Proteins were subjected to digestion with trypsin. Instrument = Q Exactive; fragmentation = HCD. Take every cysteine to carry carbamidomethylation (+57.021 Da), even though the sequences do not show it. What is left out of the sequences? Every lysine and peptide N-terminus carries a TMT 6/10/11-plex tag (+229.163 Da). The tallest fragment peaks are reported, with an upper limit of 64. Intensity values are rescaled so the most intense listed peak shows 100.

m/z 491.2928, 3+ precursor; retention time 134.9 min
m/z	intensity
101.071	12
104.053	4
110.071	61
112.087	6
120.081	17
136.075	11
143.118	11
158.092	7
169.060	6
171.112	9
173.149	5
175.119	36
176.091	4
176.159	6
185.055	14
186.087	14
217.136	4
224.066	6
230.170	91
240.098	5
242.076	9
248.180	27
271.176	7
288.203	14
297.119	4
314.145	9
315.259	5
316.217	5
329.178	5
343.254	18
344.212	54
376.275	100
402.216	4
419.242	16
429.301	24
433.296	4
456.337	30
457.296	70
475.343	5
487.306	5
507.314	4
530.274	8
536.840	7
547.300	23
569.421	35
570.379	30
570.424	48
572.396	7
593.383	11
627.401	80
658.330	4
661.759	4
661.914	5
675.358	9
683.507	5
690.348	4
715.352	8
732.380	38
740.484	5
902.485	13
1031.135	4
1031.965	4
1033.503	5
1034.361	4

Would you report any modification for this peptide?
The answer is no.

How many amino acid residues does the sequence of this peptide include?
Its length is 11 residues.

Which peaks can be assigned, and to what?
175.119 = y1 | 288.203 = y2 | 419.242 = y3 | 547.300 = y4 | 675.358 = y5 | 732.380 = y6 | 902.485 = y8 | 344.212 = b1 | 457.296 = b2 | 570.379 = b3 | 627.401 = b4 | 740.484 = b5 | 158.092 = y1-17 | 271.176 = y2-17 | 402.216 = y3-17 | 530.274 = y4-17 | 658.330 = y5-17 | 715.352 = y6-17 | 316.217 = a1 | 429.301 = a2 | 143.118 = internal LG-28 | 171.112 = internal LG | 186.087 = internal GQ | 314.145 = internal GQQ | 101.071 = imm(Q) | 104.053 = imm(M) | 112.087 = imm(R-17) | 230.170 = whole tag

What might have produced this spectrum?
#1 NLLGLGQQMLR [0.99]

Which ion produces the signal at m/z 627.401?
The peak at m/z 627.401 comes from b4, that is, the first 4 residues (NLLG), charge 1+.

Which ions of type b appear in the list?
b1, b2, b3, b4 and b5.

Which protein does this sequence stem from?
High affinity cationic amino acid transporter 1 (Slc7a1, Q09143), residues 5 to 15.

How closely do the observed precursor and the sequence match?
Theoretical m/z = 491.2921, thus error = +1.5 ppm.